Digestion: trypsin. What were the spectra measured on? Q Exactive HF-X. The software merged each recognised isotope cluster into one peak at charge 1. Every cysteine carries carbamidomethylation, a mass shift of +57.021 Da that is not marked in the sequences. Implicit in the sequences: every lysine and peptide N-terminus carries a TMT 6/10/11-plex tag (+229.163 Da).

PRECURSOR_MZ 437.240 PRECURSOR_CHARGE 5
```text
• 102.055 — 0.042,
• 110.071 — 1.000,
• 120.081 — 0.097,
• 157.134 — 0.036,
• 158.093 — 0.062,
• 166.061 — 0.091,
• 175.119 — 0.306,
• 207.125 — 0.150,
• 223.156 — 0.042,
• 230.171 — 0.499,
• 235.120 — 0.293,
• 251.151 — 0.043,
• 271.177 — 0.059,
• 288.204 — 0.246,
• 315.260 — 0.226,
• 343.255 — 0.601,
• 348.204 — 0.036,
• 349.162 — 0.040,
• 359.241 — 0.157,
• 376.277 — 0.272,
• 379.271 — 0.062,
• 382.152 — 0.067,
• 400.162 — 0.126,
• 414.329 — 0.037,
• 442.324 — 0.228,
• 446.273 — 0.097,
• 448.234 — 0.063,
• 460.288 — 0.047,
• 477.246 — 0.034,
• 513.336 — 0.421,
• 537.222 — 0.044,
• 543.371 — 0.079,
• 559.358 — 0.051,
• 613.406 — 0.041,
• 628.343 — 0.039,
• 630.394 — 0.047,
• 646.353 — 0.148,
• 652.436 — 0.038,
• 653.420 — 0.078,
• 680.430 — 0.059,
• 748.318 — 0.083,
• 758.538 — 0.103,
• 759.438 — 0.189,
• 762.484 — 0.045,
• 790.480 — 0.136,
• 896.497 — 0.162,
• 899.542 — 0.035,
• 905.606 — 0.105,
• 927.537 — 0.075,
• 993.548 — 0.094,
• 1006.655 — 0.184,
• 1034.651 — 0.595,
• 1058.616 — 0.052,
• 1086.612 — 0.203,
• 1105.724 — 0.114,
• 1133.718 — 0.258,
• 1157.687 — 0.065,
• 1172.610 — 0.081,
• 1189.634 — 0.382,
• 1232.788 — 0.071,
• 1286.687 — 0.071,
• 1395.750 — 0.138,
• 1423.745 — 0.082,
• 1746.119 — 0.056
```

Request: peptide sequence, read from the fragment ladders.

The precursor ion at m/z 437.240 carries charge 5+, so its neutral mass is 2181.164 Da.

y series, reading in from the C-terminus, initial value water plus a proton (19.018):
y1 175.119: +156.101 = R
y2 288.204: +113.085 = L/I
y3 359.241: +71.037 = A
y4 446.273: +87.032 = S
y6 646.353: +200.080 = a gap, perhaps A + E
y7 759.438: +113.085 = L/I
y8 896.497: +137.059 = H
y9 993.548: +97.051 = P
How far from the last y ion to MH+? 1188.62 = an unread stretch

The b ladder begins at 1.007 (a proton) and is read from the N-terminus:
b1 343.255: +342.248 = L/I with the terminal +229.16
b2 442.324: +99.069 = V
b4 653.420: +211.096 = a gap, perhaps N + P
b5 790.480: +137.060 = H
b6 927.537: +137.057 = H
b8 1189.634: +262.097 = a gap, perhaps D + F, or M + M
b9 1286.687: +97.053 = P
b10 1423.745: +137.058 = H

Combined: LV[211.096 Da]HH[262.097 Da]PHL[200.080 Da]SALR. These steps give only the mass of each gap. Each L may be isoleucine.

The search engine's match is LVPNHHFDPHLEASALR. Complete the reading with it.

The gap of 211.096 is PN, calculated 211.096.
The gap of 262.097 is FD, calculated 262.095.
The gap of 200.080 is EA, calculated 200.080.
Whole peptide: calculated 2181.165 Da, measured 2181.164.

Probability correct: 99%
Assigned peaks: y1 (175.119); y2 (288.204); y3 (359.241); y4 (446.273); y6 (646.353); y7 (759.438); y8 (896.497); y9 (993.548); b1 (343.255); b2 (442.324); b4 (653.420); b5 (790.480); b6 (927.537); b8 (1189.634); b9 (1286.687); b10 (1423.745); y1-NH3 (158.093); y2-NH3 (271.177); y6-H2O (628.343); b8-NH3 (1172.610); a1 (315.260); a2 (414.329); a5 (762.484); a6 (899.542); a10 (1395.750); int PH-CO (207.125); int HL-CO (223.156); int PH (235.120); int HL (251.151); int PHL (348.204); int PNH (349.162); int HFD (400.162); int VPNH (448.234); int PHLE (477.246); int HHFD (537.222); int PNHHFD (748.318); immonium E (102.055); immonium H (110.071); immonium F (120.081); whole tag (230.171)